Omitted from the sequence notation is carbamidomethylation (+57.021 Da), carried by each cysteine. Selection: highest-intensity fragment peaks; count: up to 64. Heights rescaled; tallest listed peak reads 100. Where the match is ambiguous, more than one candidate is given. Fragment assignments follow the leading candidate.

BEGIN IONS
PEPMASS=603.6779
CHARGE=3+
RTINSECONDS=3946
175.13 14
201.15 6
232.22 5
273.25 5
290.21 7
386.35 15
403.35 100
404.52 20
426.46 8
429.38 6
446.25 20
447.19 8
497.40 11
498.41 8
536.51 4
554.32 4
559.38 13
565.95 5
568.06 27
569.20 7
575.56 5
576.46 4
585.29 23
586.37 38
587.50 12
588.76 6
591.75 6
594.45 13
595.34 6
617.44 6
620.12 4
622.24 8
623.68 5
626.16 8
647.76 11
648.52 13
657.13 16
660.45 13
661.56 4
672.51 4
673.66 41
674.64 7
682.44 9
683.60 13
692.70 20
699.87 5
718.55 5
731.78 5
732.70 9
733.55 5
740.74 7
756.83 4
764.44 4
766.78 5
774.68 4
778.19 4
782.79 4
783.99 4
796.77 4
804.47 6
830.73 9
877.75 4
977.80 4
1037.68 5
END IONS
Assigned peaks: y(1) 175.13, y(2) 232.22, b(5) 426.46, y(4) 446.25, y(4) M+1 447.19, b(6) 497.40, b(7) 554.32, y(5) 559.38, b(14)^2 575.56, b(15)^2 626.16, y(14)^2 657.13, y(6) 660.45, y(6) M+1 661.56, b(16)-H2O^2 673.66, b(16)^2 682.44, y(15)-H2O^2 683.60, y(15)^2 692.70, y(8) 830.73
Proposed peptide: LAAAVAGPGGLTGLTLVDGR
Estimated confidence: 0.90
Modifications: none | Elemental formula: C79H137N23O25 | Backbone bonds with an ion: 9 of 19 | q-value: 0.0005 | Source protein: Ubiquitin carboxyl-terminal hydrolase 24 (Usp24, B1AY13) | Location: 679-698 | Organism: Mus musculus | Precursor neutral mass: 1808.012 Da

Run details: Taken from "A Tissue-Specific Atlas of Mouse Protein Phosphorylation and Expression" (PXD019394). Organism: Mus musculus. Recorded for this sample: run type: fraction series; material: brain; extract: whole proteome, in-gel tryptic digest; fraction: 2. Proteolysis was carried out with trypsin. MS2 spectra: CID, acquired on LTQ Orbitrap. Low-resolution MS/MS; allow 0.5 m/z on fragment masses.